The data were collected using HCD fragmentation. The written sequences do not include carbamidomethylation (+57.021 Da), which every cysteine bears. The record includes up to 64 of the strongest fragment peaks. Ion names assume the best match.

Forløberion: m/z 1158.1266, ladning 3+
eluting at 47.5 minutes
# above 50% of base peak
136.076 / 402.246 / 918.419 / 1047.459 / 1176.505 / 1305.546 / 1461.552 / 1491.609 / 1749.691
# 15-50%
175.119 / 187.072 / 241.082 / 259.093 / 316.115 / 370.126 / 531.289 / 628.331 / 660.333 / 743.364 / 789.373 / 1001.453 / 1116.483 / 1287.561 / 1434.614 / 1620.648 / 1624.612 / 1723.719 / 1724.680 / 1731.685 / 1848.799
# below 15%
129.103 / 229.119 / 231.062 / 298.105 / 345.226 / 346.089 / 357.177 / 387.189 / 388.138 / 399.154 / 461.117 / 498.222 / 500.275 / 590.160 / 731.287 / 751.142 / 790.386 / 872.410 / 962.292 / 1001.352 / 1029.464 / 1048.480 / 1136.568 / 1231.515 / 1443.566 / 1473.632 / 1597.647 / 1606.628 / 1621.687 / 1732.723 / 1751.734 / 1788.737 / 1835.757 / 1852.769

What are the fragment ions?
y1 +R	175.119
y3 +GL	345.226
y4 +G	402.246
y5 +E	531.289
y6 +E	660.333
y7 +E	789.373
y8 +E	918.419
y9 +E	1047.459
y10 +E	1176.505
y11 +E	1305.546
y13 +GE	1491.609
y14 +E	1620.648
y15 +E	1749.691
b3 +KEE	387.189
b4 +I	500.275
b5 +Q	628.331
b6 +D	743.364
b7 +E	872.410
b8 +E	1001.453
b9 +D	1116.483
b10 +D	1231.515
b12 +DD	1461.552
b12++	731.287
b13 +Y	1624.612
y9-H2O	1029.464
y15-H2O	1731.685
b12-H2O	1443.566
b13-H2O	1606.628
int. EG	187.072
int. VE	229.119
int. DD	231.062
int. EE-H2O	241.082
int. EE	259.093
int. EEG-H2O	298.105
int. EEG	316.115
int. DDD	346.089
int. IQD	357.177
int. EEE-H2O	370.126
int. EEE	388.138
int. DDDD	461.117
immonium Y	136.076

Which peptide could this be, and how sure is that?
KEEIQDEEDDDDYVEEGEEEEEEEEGGLR (prob. 99%)